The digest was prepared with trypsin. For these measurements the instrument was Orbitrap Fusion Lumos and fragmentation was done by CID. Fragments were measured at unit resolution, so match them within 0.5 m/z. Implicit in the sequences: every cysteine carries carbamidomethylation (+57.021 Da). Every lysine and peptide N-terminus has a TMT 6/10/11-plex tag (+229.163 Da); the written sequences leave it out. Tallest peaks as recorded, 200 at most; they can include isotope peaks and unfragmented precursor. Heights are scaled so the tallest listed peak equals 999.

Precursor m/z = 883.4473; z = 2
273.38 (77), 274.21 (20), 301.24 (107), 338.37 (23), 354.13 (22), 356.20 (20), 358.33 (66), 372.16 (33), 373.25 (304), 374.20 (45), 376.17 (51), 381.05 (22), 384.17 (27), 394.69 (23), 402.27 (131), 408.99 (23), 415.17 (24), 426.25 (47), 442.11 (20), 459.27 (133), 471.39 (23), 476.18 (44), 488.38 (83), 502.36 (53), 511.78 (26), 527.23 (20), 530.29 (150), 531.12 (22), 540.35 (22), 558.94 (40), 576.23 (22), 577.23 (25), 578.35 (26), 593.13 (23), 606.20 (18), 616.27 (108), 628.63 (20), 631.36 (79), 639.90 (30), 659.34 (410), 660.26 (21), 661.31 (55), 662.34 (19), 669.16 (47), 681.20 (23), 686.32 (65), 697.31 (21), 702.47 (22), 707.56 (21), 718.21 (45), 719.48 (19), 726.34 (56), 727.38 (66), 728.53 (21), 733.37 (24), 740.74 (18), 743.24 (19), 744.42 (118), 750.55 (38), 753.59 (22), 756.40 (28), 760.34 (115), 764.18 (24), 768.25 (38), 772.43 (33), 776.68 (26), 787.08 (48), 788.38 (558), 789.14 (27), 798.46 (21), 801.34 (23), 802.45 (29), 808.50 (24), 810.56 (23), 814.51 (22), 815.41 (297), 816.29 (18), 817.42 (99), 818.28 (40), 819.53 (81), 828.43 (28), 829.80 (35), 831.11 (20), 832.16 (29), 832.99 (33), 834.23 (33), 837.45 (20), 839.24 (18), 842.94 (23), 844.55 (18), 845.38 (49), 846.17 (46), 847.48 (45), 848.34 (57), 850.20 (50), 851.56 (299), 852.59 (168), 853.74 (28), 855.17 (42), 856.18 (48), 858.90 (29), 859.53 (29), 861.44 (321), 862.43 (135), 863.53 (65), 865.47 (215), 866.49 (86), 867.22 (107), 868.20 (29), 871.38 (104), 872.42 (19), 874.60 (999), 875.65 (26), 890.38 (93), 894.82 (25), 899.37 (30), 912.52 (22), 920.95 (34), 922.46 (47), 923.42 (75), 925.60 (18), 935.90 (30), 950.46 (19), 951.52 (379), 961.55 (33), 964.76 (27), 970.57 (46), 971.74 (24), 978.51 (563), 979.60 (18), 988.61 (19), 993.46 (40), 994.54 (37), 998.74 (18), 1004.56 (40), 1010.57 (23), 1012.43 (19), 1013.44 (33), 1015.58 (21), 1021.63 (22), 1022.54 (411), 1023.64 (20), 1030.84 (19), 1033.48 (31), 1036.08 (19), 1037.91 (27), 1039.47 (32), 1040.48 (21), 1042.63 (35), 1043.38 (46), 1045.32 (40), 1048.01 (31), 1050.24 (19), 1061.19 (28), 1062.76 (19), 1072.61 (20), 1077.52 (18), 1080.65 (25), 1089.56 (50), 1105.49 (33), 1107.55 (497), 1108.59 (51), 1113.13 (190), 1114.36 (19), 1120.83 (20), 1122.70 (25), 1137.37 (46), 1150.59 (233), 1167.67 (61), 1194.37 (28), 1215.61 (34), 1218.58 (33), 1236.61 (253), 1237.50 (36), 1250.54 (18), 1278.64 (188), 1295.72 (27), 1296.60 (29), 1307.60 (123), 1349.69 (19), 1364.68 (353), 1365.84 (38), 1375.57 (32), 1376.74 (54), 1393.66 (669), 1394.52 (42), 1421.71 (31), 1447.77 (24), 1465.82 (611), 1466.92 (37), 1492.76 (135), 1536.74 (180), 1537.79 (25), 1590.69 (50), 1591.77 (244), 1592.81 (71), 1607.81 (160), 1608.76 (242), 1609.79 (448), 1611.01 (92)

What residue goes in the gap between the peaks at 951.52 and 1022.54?
With a residue mass of 71.04, alanine (A) matches the gap of 71.02.

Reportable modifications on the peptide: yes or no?
No modification to report.

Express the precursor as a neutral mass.
Computed: 1764.880 Da. Method: (m/z − 1.00728) × 2.

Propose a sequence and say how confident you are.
{"ATGAEEYAQQDVVR": "99%"}

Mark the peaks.
301.24 [b1], 373.25 [y3], 384.17 [b2-H2O], 402.27 [b2], 459.27 [b3], 488.38 [y4], 502.36 [a4], 530.29 [b4], 531.12 [b4 iso1], 616.27 [y5], 631.36 [a5], 659.34 [b5], 660.26 [b5 iso1], 727.38 [y6-NH3], 728.53 [y6-NH3 iso1], 744.42 [y6], 760.34 [a6], 788.38 [b6], 798.46 [y7-NH3], 815.41 [y7], 816.29 [y7 iso1], 874.60 [prec-H2O++], 951.52 [b7], 978.51 [y8], 979.60 [y8 iso1], 1004.56 [b8-H2O], 1022.54 [b8], 1023.64 [b8 iso1], 1089.56 [y9-H2O], 1107.55 [y9], 1108.59 [y9 iso1], 1150.59 [b9], 1218.58 [y10-H2O], 1236.61 [y10], 1237.50 [y10 iso1], 1278.64 [b10], 1307.60 [y11], 1364.68 [y12], 1365.84 [y12 iso1], 1393.66 [b11], 1394.52 [b11 iso1], 1465.82 [y13], 1466.92 [y13 iso1], 1492.76 [b12], 1591.77 [b13], 1592.81 [b13 iso1]

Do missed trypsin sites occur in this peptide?
It has none.

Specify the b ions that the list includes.
b1, b2, b3, b4, b5, b6, b7, b8, b9, b10, b11, b12 and b13.